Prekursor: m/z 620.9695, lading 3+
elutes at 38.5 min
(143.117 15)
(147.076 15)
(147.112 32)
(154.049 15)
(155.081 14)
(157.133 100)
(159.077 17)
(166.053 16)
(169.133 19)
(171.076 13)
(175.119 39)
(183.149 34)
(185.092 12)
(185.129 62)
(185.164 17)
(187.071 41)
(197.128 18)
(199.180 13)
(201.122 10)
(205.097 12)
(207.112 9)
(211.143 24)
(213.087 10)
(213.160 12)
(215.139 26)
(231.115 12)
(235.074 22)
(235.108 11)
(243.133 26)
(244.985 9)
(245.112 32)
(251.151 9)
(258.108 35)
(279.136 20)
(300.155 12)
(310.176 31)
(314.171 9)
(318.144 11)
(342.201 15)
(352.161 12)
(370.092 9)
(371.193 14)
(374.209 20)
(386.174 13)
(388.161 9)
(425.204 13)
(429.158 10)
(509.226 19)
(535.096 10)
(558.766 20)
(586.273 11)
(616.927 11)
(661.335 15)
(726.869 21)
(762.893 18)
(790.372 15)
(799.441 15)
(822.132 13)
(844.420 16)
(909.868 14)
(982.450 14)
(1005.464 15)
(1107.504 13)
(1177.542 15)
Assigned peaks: 157.133 a(2)+, 185.129 b(2)+, 258.108 internal ADA, 147.112 y(1)+, 310.176 y(2)+, 790.372 y(6)+, 1177.542 y(10)+, 1005.464 y(8)+, 147.076 y(2)-NH3++, 661.335 y(5)+, 371.193 b(4)+, 425.204 y(3)+, 300.155 internal LAD, 352.161 internal HVD, 314.171 internal ALE
Peptide candidates: {"ALADALEATNTEHVDYK": "99%"}
Mods: none | Molecular formula: C80H125N21O30 | Theoretical neutral mass: 1859.8901 Da | Matched intensity: 33% | Bonds covered: 9 of 16 | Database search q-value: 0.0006 | Source protein: Phosphoacetylglucosamine mutase (MMYC01_202343, A0A175WE09) | Taxon: Madurella mycetomatis | Peptide ends: one end was not made by the enzyme | Residues the ladder does not order: A1-L2, A3-D4, A5-E7, A8-T9, N10-T11, H13-V14

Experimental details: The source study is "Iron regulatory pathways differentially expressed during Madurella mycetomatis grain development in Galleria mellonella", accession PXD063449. Source organism: Madurella mycetomatis. Conditions of this sample: strain: MM55; material: mycelia; treatment: iron limitation; time: 7 days; medium: iron-deplete yeast nitrogen base with glucose and glutamine, pH 6.5; extract: SDS lysate, FASP tryptic digest. Protease used: trypsin. Acquired on Q Exactive with HCD.